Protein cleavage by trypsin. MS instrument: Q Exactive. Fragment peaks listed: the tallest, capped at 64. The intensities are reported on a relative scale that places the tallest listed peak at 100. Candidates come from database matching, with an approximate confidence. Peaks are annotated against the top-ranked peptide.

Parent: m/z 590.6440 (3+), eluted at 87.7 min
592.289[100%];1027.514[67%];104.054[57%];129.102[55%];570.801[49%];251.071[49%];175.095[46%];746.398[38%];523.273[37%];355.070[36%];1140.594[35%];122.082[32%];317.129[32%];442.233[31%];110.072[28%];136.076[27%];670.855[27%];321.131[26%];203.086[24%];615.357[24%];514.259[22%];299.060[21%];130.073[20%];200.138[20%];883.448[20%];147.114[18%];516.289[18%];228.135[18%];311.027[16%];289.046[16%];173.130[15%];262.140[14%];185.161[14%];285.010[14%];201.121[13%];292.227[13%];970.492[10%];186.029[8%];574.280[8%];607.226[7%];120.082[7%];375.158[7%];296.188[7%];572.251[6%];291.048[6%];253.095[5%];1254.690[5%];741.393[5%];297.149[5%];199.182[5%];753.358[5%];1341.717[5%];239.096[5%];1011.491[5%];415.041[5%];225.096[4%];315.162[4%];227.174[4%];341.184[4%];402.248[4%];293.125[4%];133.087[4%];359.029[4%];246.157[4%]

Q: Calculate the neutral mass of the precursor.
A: M = (m/z − 1.00728) × 3 = 1768.910 Da.

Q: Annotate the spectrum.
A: 246.157 (y2 +AR); 402.248 (y4 +GV); 516.289 (y5 +N); 615.357 (y6 +V); 746.398 (y7 +M); 883.448 (y8 +H); 442.233 (y8^2); 970.492 (y9 +S); 1027.514 (y10 +G); 514.259 (y10^2); 1140.594 (y11 +I); 570.801 (y11^2); 670.855 (y13^2 +SI); 203.086 (b2 +MA); 317.129 (b3 +N); 228.135 (internal-GVA); 104.054 (immonium M); 110.072 (immonium H)

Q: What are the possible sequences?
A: MANLSIIGSHMVNGVAR
Confidence: confident, 99%

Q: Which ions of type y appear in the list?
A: y2, y4, y5, y6, y7, y8, y9, y10, y11 and y13.

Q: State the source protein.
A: Alpha-1,4 glucan phosphorylase (GSPATT00004926001, A0BJ36), residues 474 to 490; the same sequence is also encoded elsewhere (other genes: 1).